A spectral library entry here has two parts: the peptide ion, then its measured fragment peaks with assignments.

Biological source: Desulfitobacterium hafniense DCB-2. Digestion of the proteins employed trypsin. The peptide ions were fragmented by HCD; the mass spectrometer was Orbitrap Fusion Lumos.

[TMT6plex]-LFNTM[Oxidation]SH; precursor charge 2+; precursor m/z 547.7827
> [110.072]=51 <imm(H)>
> [120.082]=4 <imm(F)>
> [156.078]=100 <y1>
> [179.094]=4
> [197.105]=7
> [208.073]=3
> [225.100]=25 <y2-H2O>
> [230.172]=26 <cleaved tag>
> [243.111]=33 <y2>
> [251.079]=4
> [300.133]=6
> [315.262]=14 <a1>
> [326.148]=5 <y3-CH4SO>
> [330.210]=4
> [343.257]=32 <b1>
> [344.208]=6
> [384.154]=8
> [462.332]=17 <a2>
> [490.327]=34 <b2>
> [506.778]=6
> [515.784]=21 <parent-CH4SO^2+>
> [533.369]=7
> [576.375]=10 <a3>
> [604.370]=51 <b3>
> [621.397]=6
> [661.392]=13
> [661.429]=3
> [677.423]=26 <a4>
> [687.408]=14 <b4-H2O>
> [705.418]=52 <b4>
> [744.430]=3
> [760.461]=7
> [770.447]=4
> [788.456]=28 <b5-CH4SO>
> [806.466]=5
> [847.493]=15
> [852.455]=7 <b5>
> [857.478]=7
> [875.488]=19 <b6-CH4SO>
> [939.486]=4 <b6>
Probability: 0.99